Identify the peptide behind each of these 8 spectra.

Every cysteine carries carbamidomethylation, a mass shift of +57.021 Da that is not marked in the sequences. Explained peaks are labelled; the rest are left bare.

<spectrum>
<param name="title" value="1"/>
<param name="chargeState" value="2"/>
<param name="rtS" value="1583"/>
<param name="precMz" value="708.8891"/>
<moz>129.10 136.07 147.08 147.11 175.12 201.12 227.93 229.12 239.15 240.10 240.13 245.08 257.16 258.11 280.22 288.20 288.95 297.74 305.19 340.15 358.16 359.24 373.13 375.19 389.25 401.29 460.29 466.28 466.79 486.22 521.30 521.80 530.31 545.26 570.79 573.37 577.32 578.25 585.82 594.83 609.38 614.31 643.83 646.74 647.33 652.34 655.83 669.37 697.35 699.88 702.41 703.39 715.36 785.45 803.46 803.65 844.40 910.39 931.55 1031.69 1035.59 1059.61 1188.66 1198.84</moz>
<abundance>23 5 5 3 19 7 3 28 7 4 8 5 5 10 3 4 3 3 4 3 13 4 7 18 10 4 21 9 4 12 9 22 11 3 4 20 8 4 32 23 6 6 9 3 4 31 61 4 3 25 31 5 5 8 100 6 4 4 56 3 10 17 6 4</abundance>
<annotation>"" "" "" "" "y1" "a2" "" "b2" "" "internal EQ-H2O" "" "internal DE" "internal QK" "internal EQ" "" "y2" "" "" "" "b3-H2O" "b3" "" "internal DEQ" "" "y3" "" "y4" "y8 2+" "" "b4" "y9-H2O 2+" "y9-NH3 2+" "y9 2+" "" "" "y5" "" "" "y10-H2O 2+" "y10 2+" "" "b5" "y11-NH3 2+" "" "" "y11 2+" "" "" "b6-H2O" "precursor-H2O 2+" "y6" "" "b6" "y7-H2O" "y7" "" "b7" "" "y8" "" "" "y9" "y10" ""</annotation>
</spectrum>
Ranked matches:
  LDEQKTELATLR | 99%
Chemical formula: C60H105N17O22 | Theoretical neutral mass: 1415.7620 Da

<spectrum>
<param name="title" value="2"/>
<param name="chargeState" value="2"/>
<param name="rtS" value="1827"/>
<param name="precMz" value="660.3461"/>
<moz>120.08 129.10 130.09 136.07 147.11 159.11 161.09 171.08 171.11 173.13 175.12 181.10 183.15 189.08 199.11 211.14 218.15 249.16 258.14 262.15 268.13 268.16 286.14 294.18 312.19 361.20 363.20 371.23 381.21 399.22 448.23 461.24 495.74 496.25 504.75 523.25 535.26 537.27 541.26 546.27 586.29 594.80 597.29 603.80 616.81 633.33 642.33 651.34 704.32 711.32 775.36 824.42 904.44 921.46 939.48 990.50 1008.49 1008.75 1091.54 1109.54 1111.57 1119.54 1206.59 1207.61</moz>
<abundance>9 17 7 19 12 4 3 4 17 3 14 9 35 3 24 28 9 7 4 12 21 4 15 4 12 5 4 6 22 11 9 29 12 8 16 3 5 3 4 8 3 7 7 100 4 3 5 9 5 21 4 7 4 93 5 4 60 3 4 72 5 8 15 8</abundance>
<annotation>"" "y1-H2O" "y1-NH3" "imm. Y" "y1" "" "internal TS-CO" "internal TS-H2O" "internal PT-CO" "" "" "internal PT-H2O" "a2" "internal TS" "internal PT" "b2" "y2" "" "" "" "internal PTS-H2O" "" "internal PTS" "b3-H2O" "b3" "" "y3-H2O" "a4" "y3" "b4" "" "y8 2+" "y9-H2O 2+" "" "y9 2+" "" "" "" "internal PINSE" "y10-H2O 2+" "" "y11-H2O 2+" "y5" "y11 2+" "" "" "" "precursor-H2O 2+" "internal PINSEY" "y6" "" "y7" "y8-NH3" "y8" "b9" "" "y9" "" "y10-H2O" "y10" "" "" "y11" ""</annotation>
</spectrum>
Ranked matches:
  LPTSPINSEYAK | 99%
Chemical formula: C59H94N14O20 | Theoretical neutral mass: 1318.6769 Da

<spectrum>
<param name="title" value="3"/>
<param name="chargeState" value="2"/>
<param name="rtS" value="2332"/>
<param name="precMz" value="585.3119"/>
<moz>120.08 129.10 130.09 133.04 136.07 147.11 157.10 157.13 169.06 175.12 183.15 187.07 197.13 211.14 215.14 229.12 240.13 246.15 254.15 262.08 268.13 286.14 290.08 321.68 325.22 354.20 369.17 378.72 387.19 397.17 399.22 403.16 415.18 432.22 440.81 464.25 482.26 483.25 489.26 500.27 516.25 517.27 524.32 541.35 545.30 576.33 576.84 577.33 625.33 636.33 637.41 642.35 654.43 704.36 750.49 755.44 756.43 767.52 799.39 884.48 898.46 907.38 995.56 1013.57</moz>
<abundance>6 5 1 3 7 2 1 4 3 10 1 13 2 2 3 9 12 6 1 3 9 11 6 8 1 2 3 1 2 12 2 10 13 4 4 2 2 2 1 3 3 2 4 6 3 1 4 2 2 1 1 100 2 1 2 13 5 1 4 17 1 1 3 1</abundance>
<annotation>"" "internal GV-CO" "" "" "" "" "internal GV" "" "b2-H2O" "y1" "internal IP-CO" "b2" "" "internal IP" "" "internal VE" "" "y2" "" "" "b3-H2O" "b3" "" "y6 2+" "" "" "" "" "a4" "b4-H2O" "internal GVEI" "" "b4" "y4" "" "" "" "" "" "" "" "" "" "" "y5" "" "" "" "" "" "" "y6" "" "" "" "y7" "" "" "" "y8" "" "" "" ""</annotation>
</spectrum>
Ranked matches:
  EGVEIPLGEAR | 99%
Chemical formula: C50H84N14O18 | Theoretical neutral mass: 1168.6088 Da

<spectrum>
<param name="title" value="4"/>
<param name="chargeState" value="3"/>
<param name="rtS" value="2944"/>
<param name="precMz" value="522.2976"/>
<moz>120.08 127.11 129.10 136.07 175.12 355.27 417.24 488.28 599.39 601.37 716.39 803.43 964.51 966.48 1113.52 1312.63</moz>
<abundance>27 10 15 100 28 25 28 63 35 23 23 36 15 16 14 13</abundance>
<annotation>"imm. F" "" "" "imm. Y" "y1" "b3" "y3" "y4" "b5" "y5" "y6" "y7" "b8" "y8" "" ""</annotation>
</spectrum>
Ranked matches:
  KIIPFYSDLALER | 99%
Chemical formula: C74H117N17O20 | Theoretical neutral mass: 1563.8661 Da

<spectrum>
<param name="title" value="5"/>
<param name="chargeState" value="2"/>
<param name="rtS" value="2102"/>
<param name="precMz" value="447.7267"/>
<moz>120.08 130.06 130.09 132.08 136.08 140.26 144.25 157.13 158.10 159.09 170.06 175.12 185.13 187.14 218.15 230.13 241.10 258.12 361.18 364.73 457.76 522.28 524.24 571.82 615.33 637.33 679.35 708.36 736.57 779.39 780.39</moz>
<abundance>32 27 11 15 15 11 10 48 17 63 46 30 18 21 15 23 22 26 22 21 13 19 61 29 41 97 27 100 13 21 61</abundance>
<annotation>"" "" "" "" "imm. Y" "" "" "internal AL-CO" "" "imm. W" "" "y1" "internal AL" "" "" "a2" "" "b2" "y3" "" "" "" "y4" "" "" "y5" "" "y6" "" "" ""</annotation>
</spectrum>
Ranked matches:
  WALYGER | 99%
Chemical formula: C42H59N11O11 | Theoretical neutral mass: 893.4396 Da

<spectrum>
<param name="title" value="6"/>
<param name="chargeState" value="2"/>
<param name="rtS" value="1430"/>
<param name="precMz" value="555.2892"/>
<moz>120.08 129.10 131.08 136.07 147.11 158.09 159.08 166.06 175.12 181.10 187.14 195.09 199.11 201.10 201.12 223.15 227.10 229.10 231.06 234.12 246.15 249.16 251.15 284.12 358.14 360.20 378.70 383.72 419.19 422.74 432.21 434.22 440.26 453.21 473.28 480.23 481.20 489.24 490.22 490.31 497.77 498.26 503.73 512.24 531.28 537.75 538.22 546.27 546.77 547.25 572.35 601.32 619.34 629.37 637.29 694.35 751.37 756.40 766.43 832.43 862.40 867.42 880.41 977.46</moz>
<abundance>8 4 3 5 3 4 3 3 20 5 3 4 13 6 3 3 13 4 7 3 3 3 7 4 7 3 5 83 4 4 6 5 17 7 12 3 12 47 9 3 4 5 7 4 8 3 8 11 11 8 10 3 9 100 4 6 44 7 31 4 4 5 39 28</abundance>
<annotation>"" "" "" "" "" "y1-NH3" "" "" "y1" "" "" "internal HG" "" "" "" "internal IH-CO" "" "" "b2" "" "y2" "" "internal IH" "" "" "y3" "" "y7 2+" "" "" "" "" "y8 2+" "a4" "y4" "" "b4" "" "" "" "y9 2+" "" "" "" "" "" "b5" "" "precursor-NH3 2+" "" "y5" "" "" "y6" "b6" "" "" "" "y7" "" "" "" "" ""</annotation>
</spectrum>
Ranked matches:
  DDIHGVLNAR | 99%
Chemical formula: C46H76N16O16 | Theoretical neutral mass: 1108.5625 Da

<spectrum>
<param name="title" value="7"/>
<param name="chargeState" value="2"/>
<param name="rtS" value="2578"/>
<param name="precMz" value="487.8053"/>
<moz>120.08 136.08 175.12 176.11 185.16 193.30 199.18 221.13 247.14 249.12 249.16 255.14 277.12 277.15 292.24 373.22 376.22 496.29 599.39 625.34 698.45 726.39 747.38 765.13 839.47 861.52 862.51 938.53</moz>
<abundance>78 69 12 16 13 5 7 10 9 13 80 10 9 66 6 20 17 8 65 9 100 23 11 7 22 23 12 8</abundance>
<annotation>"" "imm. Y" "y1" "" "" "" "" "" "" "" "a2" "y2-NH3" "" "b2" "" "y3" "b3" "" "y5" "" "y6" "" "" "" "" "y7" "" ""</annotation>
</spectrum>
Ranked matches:
  LYVILTPR | 99%
Chemical formula: C47H79N11O11 | Theoretical neutral mass: 973.5961 Da

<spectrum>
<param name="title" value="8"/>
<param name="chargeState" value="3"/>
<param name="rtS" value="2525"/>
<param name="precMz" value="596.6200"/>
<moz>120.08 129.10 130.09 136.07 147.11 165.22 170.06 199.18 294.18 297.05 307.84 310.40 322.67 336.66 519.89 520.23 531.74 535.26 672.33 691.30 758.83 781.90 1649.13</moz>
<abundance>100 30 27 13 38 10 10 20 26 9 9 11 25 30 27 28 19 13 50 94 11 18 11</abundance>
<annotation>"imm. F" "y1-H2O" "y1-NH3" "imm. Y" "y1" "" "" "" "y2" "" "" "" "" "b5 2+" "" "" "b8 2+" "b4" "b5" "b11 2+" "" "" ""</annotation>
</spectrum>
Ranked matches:
  RYQSHFQDFGDIFK | 90%
Chemical formula: C83H114N22O23 | Theoretical neutral mass: 1786.8427 Da

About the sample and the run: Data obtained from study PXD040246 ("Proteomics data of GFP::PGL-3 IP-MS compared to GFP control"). The sample is from Caenorhabditis elegans. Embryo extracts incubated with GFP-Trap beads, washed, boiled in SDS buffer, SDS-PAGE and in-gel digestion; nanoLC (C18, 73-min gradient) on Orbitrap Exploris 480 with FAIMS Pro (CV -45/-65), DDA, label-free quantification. Sample details: material: embryos; treatment: heat stress (26 °C); extract: GFP-Trap immunoprecipitation. The digesting enzyme was trypsin. Instrument used: Orbitrap Exploris 480. Fragmentation used: HCD.